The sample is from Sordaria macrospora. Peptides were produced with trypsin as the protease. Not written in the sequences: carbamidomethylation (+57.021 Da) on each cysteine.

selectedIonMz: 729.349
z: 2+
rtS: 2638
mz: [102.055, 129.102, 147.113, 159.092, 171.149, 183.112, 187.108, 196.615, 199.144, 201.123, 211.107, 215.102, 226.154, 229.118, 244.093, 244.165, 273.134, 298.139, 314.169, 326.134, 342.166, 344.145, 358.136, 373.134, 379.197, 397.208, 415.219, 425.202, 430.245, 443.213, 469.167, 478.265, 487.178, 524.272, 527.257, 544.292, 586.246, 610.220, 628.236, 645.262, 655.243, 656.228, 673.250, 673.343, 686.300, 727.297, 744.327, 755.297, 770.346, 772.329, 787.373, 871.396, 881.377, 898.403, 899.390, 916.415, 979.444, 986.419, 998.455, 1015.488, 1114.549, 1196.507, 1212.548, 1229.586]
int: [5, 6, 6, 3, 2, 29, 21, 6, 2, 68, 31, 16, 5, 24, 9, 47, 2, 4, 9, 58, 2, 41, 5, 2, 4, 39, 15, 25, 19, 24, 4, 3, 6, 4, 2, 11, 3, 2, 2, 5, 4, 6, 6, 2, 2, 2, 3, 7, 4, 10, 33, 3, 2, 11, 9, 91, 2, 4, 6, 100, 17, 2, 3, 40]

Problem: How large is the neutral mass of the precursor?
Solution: Subtract 1.00728 from the m/z and multiply the result by 2: 1456.683 Da.

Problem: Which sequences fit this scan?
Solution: EVDVVENENWPK, 0.99

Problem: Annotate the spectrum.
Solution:
147.113,y1
244.165,y2
430.245,y3
544.292,y4
787.373,y6
916.415,y7
1015.488,y8
1114.549,y9
1229.586,y10
229.118,b2
344.145,b3
443.213,b4
129.102,y1-18
226.154,y2-18
527.257,y4-17
770.346,y6-17
898.403,y7-18
899.390,y7-17
998.455,y8-17
1212.548,y10-17
211.107,b2-18
326.134,b3-18
425.202,b4-18
524.272,b5-18
102.055,a1
201.123,a2
415.219,a4
171.149,int. VV-28
187.108,int. VD-28
199.144,int. VV
215.102,int. VD
244.093,int. EN
314.169,int. VDV
358.136,int. NEN
373.134,int. ENE
487.178,int. ENEN
159.092,W immonium

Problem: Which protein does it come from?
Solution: APP protein (app, Q50JB7), residues 174 to 185.

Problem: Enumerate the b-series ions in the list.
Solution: b2, b3 and b4.